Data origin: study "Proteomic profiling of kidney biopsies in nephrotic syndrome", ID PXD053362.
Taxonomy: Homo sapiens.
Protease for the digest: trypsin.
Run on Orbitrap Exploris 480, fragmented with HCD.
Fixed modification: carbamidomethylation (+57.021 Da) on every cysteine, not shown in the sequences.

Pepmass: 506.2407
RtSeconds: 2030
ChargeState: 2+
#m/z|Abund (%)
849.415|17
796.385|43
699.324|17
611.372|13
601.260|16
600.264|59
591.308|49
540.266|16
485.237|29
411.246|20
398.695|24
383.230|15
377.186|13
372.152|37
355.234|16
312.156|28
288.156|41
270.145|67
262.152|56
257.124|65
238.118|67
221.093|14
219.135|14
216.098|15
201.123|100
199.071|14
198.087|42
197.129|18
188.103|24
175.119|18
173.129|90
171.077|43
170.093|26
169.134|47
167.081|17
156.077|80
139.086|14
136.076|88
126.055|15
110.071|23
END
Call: QSPVDIDTH
Assignment confidence: high
Theoretical neutral mass: 1010.4669 Da
Bond coverage: 6 of 8
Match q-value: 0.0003
Protein: Carbonic anhydrase 2 (CA2, P00918)
Location: 28-36
Species: Homo sapiens
Stretches of unproven order: Q1-S2, P3-V4
Fragment assignments:
y1+	156.077
y2+	257.124
y5+	600.264
y7+	796.385
b2-H2O+	198.087
y3+	372.152
y4+	485.237
int PVD	312.156
y7++	398.695
a2+	188.103
immonium H	110.071
int PVDID	540.266
b2+	216.098
b2-NH3+	199.071